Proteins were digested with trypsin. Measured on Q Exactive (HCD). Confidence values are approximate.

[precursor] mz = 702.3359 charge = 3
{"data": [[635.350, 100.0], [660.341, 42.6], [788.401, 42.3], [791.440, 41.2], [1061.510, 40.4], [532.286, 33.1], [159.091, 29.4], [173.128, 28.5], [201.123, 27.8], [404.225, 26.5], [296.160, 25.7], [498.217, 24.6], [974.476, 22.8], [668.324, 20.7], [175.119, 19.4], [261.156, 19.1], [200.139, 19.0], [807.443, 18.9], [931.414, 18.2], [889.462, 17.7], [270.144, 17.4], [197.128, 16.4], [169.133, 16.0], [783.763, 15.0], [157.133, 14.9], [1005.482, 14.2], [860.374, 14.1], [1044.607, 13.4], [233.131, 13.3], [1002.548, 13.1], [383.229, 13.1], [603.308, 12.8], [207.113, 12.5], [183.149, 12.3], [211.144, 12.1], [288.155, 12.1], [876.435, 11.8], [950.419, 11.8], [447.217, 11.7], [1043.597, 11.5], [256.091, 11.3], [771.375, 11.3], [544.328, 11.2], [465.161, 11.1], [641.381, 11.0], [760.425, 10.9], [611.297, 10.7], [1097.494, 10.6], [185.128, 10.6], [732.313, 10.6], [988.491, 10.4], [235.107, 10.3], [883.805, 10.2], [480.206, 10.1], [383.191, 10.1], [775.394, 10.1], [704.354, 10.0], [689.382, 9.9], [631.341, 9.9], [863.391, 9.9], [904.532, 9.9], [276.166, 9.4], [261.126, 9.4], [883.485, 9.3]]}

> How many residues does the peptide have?
Residues: 19.

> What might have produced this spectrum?
#1 FSDDPVAQALSWQQQGATR, 0.90

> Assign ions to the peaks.
660.341 is y6 | 788.401 is y7 | 1061.510 is y9 | 532.286 is y5 | 159.091 is imm(W) | 404.225 is y4 | 974.476 is y8 | 175.119 is y1 | 931.414 is b9 | 860.374 is b8 | 207.113 is a2 | 771.375 is y7-17 | 465.161 is b4 | 732.313 is b7 | 235.107 is b2 | 383.191 is int. DPVA | 276.166 is y2

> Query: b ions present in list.
b2, b4, b7, b8 and b9.

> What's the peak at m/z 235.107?
That's b2 at m/z 235.107, in other words the first 2 residues (FS), charge 1+.

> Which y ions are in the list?
y1, y2, y4, y5, y6, y7, y8 and y9.

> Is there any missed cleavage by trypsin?
No missed cleavages.